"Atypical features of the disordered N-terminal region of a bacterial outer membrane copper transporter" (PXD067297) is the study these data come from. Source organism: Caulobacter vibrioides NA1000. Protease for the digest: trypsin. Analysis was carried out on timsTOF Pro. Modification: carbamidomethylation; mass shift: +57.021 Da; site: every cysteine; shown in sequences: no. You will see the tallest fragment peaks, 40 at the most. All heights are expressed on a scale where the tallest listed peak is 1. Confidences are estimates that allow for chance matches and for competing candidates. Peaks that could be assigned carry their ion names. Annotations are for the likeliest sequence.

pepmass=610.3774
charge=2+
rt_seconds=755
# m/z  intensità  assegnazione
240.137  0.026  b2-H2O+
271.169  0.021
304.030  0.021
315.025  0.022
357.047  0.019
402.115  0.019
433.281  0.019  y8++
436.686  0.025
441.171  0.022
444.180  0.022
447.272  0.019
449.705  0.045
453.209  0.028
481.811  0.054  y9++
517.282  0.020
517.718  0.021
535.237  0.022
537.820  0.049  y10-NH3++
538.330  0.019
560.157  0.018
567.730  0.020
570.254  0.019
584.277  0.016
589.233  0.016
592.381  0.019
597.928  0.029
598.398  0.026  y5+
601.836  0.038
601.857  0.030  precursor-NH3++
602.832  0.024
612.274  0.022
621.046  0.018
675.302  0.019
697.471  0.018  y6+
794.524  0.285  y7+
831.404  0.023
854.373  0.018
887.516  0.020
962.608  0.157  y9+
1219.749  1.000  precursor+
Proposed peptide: KEPAPVVVKPR, probability 99%
PTMs: none; Matched intensity: 71%; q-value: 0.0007; Organism: Caulobacter vibrioides; Measured neutral mass: 1218.740 Da; Residues whose order the peaks leave open: K1-E2, V7-R11